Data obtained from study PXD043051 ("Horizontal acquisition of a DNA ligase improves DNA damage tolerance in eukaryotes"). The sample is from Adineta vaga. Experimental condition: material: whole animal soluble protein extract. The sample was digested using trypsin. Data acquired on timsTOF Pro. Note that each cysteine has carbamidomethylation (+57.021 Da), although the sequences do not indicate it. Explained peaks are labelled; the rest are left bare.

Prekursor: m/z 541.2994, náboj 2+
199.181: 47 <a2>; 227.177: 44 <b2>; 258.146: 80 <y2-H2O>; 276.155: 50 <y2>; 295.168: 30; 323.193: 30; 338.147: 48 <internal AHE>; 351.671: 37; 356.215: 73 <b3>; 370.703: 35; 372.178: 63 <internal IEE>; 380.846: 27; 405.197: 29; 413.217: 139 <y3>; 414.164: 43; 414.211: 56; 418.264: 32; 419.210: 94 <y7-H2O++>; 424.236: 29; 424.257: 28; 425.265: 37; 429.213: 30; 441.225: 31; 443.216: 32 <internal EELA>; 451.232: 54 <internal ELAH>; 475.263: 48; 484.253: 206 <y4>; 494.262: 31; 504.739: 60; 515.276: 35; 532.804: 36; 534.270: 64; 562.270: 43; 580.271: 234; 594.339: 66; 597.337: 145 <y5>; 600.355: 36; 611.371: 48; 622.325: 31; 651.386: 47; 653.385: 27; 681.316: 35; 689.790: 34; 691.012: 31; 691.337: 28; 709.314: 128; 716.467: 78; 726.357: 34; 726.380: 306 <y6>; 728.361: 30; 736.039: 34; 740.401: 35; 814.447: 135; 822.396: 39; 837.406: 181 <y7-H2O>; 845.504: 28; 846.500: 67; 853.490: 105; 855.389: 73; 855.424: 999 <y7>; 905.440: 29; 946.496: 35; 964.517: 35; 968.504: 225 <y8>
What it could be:
1) LIEELAHEK [very strong, 99%]
Calculated mass: 1080.5815 Da | Precursor mass error: +2.5 ppm | Explained intensity: 55%